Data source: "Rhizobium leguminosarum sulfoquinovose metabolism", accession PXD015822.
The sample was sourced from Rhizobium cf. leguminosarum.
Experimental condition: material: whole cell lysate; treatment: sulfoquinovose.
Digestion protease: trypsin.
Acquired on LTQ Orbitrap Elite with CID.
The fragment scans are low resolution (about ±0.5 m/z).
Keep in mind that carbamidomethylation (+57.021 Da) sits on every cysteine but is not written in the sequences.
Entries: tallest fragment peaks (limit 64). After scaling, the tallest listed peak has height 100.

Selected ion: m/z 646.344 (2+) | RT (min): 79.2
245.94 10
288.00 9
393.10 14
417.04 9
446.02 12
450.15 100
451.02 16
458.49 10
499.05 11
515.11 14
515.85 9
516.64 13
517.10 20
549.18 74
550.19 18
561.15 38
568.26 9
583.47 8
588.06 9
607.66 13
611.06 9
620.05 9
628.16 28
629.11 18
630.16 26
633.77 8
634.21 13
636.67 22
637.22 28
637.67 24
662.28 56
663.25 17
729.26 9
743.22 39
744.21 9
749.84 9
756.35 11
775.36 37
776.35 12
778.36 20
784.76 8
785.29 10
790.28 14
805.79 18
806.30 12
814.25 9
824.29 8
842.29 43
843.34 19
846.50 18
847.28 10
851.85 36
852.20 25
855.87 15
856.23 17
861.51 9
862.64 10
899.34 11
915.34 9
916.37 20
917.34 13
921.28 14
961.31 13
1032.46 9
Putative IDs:
- LGCDALLVGFAR [firm]
Molecular formula: C57H94N16O16S
Bonds covered: 9 of 11
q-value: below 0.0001
Order not shown by the fragments: L1-G2, A11-R12
Matched peaks: {"450.15": "y4+", "549.18": "y5+", "662.28": "y6+", "842.29": "b8+", "743.22": "b7+", "561.15": "y10++", "775.36": "y7+", "637.22": "p-H2O++", "630.16": "b6+", "517.10": "b5+", "843.34": "b8+ M+1", "846.50": "y8+", "550.19": "y5+ M+1", "663.25": "y6+ M+1", "451.02": "y4+ M+1", "393.10": "y3+", "961.31": "y9+", "776.35": "y7+ M+1", "446.02": "b4+", "499.05": "b5-H2O+", "899.34": "b9+", "245.94": "y2+", "744.21": "b7+ M+1", "824.29": "b8-H2O+"}